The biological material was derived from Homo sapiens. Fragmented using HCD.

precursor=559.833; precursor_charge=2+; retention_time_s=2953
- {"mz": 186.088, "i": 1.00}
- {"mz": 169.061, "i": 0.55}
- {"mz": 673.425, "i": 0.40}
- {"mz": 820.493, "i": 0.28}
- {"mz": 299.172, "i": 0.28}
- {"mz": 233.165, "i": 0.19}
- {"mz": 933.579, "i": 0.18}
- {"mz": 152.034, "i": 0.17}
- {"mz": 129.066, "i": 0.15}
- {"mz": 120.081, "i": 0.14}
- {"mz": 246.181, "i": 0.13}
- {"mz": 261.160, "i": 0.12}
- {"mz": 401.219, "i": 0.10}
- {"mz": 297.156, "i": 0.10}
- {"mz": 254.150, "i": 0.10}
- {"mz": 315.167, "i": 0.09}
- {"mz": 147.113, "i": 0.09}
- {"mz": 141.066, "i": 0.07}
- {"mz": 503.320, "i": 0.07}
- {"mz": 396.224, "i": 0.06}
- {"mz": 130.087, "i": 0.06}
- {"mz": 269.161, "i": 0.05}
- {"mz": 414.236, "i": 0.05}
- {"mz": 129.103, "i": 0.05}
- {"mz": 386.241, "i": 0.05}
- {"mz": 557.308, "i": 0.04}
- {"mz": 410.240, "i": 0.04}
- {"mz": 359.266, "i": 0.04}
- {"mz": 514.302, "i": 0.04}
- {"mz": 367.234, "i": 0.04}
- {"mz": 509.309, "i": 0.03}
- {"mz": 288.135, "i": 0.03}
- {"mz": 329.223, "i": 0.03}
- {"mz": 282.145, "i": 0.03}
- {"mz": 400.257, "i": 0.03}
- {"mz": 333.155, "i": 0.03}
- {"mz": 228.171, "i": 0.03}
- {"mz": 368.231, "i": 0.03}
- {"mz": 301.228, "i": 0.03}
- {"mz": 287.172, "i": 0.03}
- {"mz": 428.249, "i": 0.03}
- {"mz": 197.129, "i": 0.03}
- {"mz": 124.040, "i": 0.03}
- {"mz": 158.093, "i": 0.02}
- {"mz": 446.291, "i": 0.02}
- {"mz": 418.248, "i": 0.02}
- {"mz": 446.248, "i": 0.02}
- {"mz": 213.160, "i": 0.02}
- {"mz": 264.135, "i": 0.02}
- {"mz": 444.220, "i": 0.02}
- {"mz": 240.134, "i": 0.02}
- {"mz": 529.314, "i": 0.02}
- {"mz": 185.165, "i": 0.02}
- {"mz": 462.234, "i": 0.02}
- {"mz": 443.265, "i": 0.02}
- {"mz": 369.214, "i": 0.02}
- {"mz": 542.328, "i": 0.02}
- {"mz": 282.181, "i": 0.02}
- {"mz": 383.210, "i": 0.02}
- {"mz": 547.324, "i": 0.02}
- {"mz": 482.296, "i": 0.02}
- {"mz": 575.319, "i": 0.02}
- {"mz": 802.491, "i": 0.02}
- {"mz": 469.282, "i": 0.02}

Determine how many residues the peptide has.
11 residues long.

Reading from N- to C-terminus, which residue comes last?
K = lysine.

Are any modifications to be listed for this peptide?
No, none.

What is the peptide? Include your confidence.
GQLFLGGSIVK [very strong, 99%]

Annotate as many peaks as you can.
186.088 [b2], 169.061 [b2-NH3], 673.425 [y7], 820.493 [y8], 299.172 [b3], 233.165 [int. LF-CO], 933.579 [y9], 120.081 [immonium F], 246.181 [y2], 261.160 [int. LF], 315.167 [int. LGGS], 147.113 [y1], 503.320 [y5], 130.087 [y1-NH3], 129.103 [y1-H2O], 359.266 [y3], 282.145 [b3-NH3], 228.171 [y2-H2O], 158.093 [a2], 213.160 [int. IV], 185.165 [int. IV-CO], 542.328 [y6-H2O]

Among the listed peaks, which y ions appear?
y1, y2, y3, y5, y7, y8 and y9.